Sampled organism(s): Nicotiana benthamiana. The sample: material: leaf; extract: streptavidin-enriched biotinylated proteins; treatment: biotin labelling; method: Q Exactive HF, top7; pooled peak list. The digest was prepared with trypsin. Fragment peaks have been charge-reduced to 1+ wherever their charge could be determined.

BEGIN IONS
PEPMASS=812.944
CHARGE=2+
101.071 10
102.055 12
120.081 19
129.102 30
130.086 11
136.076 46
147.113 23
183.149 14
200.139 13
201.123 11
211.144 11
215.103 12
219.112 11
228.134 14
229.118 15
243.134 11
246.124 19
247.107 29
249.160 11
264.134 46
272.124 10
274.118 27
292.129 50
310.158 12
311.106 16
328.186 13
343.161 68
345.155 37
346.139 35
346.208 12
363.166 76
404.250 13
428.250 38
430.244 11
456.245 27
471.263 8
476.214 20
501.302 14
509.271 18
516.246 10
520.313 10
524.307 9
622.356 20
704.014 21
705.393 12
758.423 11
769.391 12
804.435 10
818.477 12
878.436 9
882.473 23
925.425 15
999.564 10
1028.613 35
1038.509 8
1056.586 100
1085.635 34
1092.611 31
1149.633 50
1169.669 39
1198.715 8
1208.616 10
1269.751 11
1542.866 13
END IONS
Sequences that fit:
1. QYALGPILM(ox)LYAQK (near certain, 98%)
Elemental formula: C76H121N17O20S | Share of listed intensity explained: 50% | Bonds covered: 10 of 13 | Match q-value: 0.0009 | Observed mass: 1623.873 Da
Fragment matches: 363.166 b3, 1149.633 y10, 292.129 b2, 136.076 immonium Y, 264.134 a2, 345.155 b3-H2O, 346.139 b3-NH3, 1028.613 y9-CH4SO, 1085.635 y10-CH4SO, 1092.611 y9, 129.102 y1-H2O, 274.118 b2-H2O, 882.473 y7, 147.113 y1, 622.356 y5, 509.271 y4, 769.391 y6, 705.393 y6-CH4SO, 818.477 y7-CH4SO, 346.208 y3, 1269.751 y12-CH4SO, 130.086 y1-NH3, 804.435 p-NH3++, 516.246 b5-NH3, 101.071 a1, 1198.715 y11-CH4SO, 471.263 int PILM(ox)